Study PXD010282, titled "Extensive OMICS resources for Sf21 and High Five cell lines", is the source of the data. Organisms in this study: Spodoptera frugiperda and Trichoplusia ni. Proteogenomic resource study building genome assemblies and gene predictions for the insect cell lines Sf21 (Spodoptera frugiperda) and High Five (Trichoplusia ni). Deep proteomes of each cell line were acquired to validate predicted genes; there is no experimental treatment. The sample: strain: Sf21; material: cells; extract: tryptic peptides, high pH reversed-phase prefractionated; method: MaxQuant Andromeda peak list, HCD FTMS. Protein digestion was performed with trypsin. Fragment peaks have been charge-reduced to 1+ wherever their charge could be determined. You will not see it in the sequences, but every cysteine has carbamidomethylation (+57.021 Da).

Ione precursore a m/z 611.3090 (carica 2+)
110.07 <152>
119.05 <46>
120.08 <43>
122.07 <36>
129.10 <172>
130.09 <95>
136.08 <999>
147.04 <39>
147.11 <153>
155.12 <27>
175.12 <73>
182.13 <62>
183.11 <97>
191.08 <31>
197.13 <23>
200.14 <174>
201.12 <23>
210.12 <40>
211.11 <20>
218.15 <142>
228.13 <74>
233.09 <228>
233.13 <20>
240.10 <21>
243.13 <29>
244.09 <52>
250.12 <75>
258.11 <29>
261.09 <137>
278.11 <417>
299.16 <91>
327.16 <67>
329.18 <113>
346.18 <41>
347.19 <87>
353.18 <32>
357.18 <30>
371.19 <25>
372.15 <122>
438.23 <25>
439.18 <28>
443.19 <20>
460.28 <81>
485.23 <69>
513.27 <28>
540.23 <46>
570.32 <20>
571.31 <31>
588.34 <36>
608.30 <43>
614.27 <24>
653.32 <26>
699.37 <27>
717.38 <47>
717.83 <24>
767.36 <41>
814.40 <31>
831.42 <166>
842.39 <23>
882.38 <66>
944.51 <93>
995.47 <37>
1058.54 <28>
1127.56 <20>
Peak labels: 147.11 -> y1 +K, 218.15 -> y2 +A, 347.19 -> y3 +E, 460.28 -> y4 +I, 588.34 -> y5 +Q, 717.38 -> y6 +E, 831.42 -> y7 +N, 944.51 -> y8 +I, 1058.54 -> y9 +N, 278.11 -> b2 +YN, 129.10 -> y1-H2O, 130.09 -> y1-NH3, 200.14 -> y2-H2O, 201.12 -> y2-NH3, 329.18 -> y3-H2O, 570.32 -> y5-H2O, 571.31 -> y5-NH3, 699.37 -> y6-H2O, 814.40 -> y7-NH3, 261.09 -> b2-NH3, 250.12 -> a2, 228.13 -> int(NI), 240.10 -> int(EQ-H2O), 243.13 -> int(IE), 244.09 -> int(NE), 258.11 -> int(EQ), 353.18 -> int(EQI-H2O), 357.18 -> int(INE), 371.19 -> int(EQI), 372.15 -> int(NEQ), 485.23 -> int(INEQ), 136.08 -> Imm-Y
Putative peptide: YNINEQIEAK, probability 0.99
PTMs: none | Error: -0.2 ppm | Share of listed intensity explained: 70% | Bonds covered: 9 of 9 | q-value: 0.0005 | Neutral mass: 1220.603 Da